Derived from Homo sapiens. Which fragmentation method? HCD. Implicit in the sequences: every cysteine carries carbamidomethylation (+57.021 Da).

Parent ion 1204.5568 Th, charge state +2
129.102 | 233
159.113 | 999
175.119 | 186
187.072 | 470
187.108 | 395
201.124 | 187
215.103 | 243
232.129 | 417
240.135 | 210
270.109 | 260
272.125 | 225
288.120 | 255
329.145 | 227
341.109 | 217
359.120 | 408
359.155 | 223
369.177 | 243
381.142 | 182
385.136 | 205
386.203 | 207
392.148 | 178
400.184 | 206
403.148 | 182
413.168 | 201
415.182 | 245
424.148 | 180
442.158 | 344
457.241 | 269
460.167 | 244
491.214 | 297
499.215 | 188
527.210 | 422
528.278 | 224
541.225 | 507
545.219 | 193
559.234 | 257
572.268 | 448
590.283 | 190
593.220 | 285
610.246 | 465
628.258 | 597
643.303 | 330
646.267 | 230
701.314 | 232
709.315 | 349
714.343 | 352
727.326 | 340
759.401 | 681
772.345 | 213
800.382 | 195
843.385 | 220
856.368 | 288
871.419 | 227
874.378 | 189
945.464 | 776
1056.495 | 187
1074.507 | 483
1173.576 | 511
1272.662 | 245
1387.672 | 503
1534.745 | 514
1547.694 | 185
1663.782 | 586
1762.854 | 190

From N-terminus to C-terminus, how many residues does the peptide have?
Peptide length = 24 residues.

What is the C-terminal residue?
That is valine (V).

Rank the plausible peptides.
#1 SVGDGETVEFDVVEGEKGAEAANV (99%)

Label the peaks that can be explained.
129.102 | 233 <?>
159.113 | 999 <a2>
175.119 | 186 <?>
187.072 | 470 <internal GE>
187.108 | 395 <b2>
201.124 | 187 <internal TV>
215.103 | 243 <y2-17>
232.129 | 417 <y2>
240.135 | 210 <?>
270.109 | 260 <internal GET-18>
272.125 | 225 <internal VGD>
288.120 | 255 <internal GET>
329.145 | 227 <internal VGDG>
341.109 | 217 <?>
359.120 | 408 <internal GDGE>
359.155 | 223 <b4>
369.177 | 243 <?>
381.142 | 182 <?>
385.136 | 205 <?>
386.203 | 207 <internal EKGA>
392.148 | 178 <internal EFD>
400.184 | 206 <?>
403.148 | 182 <internal DGET>
413.168 | 201 <?>
415.182 | 245 <internal VEGE>
424.148 | 180 <?>
442.158 | 344 <?>
457.241 | 269 <?>
460.167 | 244 <?>
491.214 | 297 <internal VEFD>
499.215 | 188 <?>
527.210 | 422 <b6-18>
528.278 | 224 <?>
541.225 | 507 <?>
545.219 | 193 <b6>
559.234 | 257 <?>
572.268 | 448 <?>
590.283 | 190 <?>
593.220 | 285 <?>
610.246 | 465 <?>
628.258 | 597 <b7-18>
643.303 | 330 <?>
646.267 | 230 <b7>
701.314 | 232 <?>
709.315 | 349 <?>
714.343 | 352 <?>
727.326 | 340 <b8-18>
759.401 | 681 <y8>
772.345 | 213 <?>
800.382 | 195 <?>
843.385 | 220 <?>
856.368 | 288 <b9-18>
871.419 | 227 <y9-17>
874.378 | 189 <b9>
945.464 | 776 <y10>
1056.495 | 187 <y11-18>
1074.507 | 483 <y11>
1173.576 | 511 <y12>
1272.662 | 245 <?>
1387.672 | 503 <y14>
1534.745 | 514 <y15>
1547.694 | 185 <?>
1663.782 | 586 <y16>
1762.854 | 190 <y17>

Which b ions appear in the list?
b2, b4, b6, b7 and b9.

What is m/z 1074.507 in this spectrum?
The signal at m/z 1074.507 is annotated y11: the last 11 residues (EGEKGAEAANV), charge 1+.

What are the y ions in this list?
y2, y8, y10, y11, y12, y14, y15, y16 and y17.

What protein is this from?
Y-box-binding protein 1 (YBX1, P67809), residues 102 to 125; it is shared, with other genes numbering 1.